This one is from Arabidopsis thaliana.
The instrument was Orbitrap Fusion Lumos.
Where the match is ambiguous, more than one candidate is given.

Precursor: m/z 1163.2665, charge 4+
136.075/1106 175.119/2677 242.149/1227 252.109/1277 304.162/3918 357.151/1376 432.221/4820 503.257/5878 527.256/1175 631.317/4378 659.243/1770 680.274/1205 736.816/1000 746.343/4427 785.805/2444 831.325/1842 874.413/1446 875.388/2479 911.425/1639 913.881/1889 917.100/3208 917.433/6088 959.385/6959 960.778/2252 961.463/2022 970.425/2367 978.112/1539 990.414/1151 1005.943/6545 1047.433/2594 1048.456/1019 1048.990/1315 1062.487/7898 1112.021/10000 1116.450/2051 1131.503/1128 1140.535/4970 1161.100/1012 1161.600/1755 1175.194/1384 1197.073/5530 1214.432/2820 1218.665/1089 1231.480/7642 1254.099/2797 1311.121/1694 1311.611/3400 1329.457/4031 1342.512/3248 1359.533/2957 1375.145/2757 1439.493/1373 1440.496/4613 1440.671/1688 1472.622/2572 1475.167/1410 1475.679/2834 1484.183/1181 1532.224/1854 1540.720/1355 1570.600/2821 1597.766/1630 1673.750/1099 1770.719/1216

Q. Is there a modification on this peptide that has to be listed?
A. Yes. Modification list: phosphorylation on S33.

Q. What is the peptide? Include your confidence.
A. HNDYETAGAPLSGNMMHIAIVGINNQMSLLQDS(+79.97)GDEDQAQER [confident, 99%]

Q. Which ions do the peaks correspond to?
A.
136.075	imm Y
175.119	y1
242.149	internal LQ
252.109	b2
304.162	y2
357.151	internal NNQ
432.221	y3
503.257	y4
631.317	y5
659.243	b5
680.274	y12-98^2
736.816	y13-98^2
746.343	y6
785.805	y13^2
831.325	b7
874.413	b25^3
875.388	y7
913.881	b17^2
917.100	b26^3
917.433	b26^3 isotope
959.385	b9
960.778	b27^3
970.425	b18^2
990.414	y8
1005.943	b19^2
1047.433	y9
1062.487	b20^2
1112.021	b21^2
1116.450	y10-98
1140.535	b22^2
1197.073	b23^2
1214.432	y10
1231.480	y11-98
1254.099	b24^2
1311.121	b25^2
1311.611	b25^2 isotope
1329.457	y11
1359.533	y12-98
1375.145	b26^2
1440.496	y12-17
1440.671	b27^2
1472.622	y13-98
1475.167	b28-18^2
1475.679	b28-17^2
1484.183	b28^2
1532.224	b29-17^2
1540.720	b29^2
1570.600	y13
1770.719	y15

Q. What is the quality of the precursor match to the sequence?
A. We calculate m/z 1163.2637, so the error is +2.4 ppm.

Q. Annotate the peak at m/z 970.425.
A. It is b18^2 at m/z 970.425: the first 18 residues (HNDYETAGAPLSGNMMHI), charge 2+.